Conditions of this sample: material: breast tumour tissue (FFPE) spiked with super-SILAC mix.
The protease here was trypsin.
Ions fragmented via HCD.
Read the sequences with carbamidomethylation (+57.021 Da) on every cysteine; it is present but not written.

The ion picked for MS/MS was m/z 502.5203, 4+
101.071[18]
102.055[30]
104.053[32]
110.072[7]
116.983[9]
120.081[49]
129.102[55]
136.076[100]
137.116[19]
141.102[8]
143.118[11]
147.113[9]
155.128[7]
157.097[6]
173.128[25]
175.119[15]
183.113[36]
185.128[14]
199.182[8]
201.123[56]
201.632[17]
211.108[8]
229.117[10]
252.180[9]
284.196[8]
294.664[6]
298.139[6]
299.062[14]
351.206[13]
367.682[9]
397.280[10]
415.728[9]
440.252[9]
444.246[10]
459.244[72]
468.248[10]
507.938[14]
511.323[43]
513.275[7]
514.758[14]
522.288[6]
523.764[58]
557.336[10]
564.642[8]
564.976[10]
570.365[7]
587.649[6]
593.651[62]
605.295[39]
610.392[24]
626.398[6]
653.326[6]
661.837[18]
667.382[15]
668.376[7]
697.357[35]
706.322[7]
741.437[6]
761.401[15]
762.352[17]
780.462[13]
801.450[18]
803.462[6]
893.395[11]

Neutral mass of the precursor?
With 1.00728 as the proton mass, (m/z − 1.00728) × 4 = 2006.052 Da.

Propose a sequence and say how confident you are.
EVSGIKALYESELADARR
Conf.: 99%

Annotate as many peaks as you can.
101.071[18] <none>
102.055[30] <a1>
104.053[32] <none>
110.072[7] <none>
116.983[9] <none>
120.081[49] <none>
129.102[55] <none>
136.076[100] <immonium Y>
137.116[19] <none>
141.102[8] <none>
143.118[11] <none>
147.113[9] <none>
155.128[7] <none>
157.097[6] <none>
173.128[25] <none>
175.119[15] <y1>
183.113[36] <none>
185.128[14] <int. AL>
199.182[8] <none>
201.123[56] <a2>
201.632[17] <y3 2+>
211.108[8] <b2-H2O>
229.117[10] <b2>
252.180[9] <none>
284.196[8] <none>
294.664[6] <y5 2+>
298.139[6] <b3-H2O>
299.062[14] <none>
351.206[13] <y6 2+>
367.682[9] <none>
397.280[10] <none>
415.728[9] <y7 2+>
440.252[9] <none>
444.246[10] <none>
459.244[72] <y8 2+>
468.248[10] <b5-H2O>
507.938[14] <y13 3+>
511.323[43] <none>
513.275[7] <none>
514.758[14] <y9-H2O 2+>
522.288[6] <none>
523.764[58] <y9 2+>
557.336[10] <none>
564.642[8] <y15 3+>
564.976[10] <y15 3+ 13C>
570.365[7] <none>
587.649[6] <none>
593.651[62] <y16 3+>
605.295[39] <y10 2+>
610.392[24] <none>
626.398[6] <none>
653.326[6] <y11-NH3 2+>
661.837[18] <y11 2+>
667.382[15] <b7-H2O>
668.376[7] <none>
697.357[35] <y12 2+>
706.322[7] <none>
741.437[6] <none>
761.401[15] <y13 2+>
762.352[17] <none>
780.462[13] <b8-H2O>
801.450[18] <none>
803.462[6] <none>
893.395[11] <none>

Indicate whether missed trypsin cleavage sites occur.
No cut occurred after K6 and R17, so the count is 2.